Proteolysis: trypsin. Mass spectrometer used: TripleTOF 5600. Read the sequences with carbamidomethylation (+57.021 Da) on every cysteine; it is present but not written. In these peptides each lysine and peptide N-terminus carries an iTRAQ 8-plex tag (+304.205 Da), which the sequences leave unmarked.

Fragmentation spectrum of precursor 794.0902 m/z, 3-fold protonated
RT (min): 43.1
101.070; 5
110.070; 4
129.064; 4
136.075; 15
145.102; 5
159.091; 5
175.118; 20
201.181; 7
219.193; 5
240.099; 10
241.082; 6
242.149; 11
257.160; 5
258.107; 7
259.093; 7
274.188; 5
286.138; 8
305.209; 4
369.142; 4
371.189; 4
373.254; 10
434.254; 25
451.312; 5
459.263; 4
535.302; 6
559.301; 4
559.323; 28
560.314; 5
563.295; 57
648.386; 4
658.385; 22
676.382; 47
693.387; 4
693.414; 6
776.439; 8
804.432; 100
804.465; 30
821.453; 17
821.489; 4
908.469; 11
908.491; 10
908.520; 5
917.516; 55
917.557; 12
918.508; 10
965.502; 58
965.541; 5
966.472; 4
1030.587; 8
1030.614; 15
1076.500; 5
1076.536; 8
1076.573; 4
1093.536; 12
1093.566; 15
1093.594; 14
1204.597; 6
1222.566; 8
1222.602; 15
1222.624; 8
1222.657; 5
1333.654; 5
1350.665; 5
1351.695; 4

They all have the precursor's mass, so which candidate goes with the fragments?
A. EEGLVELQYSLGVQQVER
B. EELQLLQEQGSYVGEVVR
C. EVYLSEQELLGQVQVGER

EELQLLQEQGSYVGEVVR, labeled B. Tally of matched b and y ions: 3 for A, 17 for B and 2 for C.

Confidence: 0.99
Labelled peaks:
101.070  Q immonium
136.075  Y immonium
175.118  y1
240.099  internal QE-H2O
242.149  internal LQ
257.160  y2-NH3
258.107  internal QE
274.188  y2
286.138  internal VGE
371.189  internal ELQ
373.254  y3
434.254  b1
535.302  a2
559.323  y5
563.295  b2
648.386  a3
658.385  y6
676.382  b3
776.439  a4
804.432  b4
821.453  y7
908.491  y8
917.516  b5
965.502  y9
1030.614  b6
1076.536  y10-NH3
1093.566  y10
1204.597  y11-H2O
1222.602  y11
1333.654  y12-NH3
1350.665  y12